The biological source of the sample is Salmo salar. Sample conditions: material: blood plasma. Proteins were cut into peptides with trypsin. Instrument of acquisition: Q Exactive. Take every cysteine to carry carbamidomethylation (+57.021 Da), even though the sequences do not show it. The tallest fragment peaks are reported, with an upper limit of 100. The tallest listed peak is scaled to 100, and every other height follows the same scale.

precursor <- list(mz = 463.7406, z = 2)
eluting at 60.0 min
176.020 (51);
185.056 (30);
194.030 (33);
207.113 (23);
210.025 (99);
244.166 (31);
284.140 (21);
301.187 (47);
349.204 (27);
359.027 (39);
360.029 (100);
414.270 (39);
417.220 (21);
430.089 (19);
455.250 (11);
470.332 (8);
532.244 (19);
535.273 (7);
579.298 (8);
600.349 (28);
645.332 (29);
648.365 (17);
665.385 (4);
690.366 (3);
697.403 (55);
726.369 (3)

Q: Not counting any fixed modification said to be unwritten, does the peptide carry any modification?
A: No reportable modification.

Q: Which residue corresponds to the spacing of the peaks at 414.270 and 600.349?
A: The step is 186.079; tryptophan (W) has residue mass 186.079 and matches it.

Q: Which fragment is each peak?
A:
| m/z | ion |
|---|---|
| 244.166 | y2 |
| 301.187 | y3 |
| 414.270 | y4 |
| 600.349 | y5 |
| 697.403 | y6 |
| 349.204 | y6++ |

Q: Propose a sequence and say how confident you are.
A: DNPWLGPK
Chance of being right: 0.99
Other possibilities: none in contention